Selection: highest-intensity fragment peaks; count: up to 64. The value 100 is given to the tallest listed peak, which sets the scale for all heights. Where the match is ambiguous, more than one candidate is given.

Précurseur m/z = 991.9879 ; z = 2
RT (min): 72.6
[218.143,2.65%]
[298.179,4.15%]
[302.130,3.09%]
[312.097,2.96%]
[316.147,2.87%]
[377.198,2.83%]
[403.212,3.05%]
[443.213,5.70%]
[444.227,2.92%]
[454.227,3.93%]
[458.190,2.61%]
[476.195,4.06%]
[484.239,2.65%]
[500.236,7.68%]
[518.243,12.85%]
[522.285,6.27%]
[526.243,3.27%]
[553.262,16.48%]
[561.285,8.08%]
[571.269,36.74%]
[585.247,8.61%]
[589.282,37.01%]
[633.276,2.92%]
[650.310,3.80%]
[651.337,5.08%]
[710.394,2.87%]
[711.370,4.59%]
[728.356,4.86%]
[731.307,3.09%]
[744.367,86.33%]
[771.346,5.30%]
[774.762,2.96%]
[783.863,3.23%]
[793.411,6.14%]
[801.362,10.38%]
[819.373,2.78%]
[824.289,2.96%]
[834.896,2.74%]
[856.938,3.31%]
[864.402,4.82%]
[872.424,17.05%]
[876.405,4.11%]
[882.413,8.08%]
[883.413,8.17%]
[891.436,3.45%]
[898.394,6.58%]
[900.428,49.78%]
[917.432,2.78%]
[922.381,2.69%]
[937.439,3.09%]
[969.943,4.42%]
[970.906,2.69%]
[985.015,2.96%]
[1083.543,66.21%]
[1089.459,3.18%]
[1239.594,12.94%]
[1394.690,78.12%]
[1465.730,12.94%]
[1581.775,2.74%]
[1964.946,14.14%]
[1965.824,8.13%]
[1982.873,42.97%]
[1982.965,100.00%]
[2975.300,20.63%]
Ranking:
1. TTLSDAPDVPLEPWNEAK (confidence 90%)
Mods: none
Elemental formula: C88H135N21O31
Calculated monoisotopic mass: 1981.9633 Da
Precursor mass error: -1.0 ppm
Fragment matches: 744.367 y6, 1083.543 y9, 1394.690 y12, 1465.730 y13, 403.212 b4, 518.243 b5, 589.282 b6, 801.362 b8, 900.428 b9, 1239.594 b12, 298.179 b3-H2O, 500.236 b5-H2O, 571.269 b6-H2O, 882.413 b9-H2O, 561.285 a6, 1982.965 p, 316.147 internal LSD, 651.337 internal PDVPLE, 883.413 b9-H2O M+1

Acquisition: Protease for the digest: trypsin. The data come from timsTOF Pro.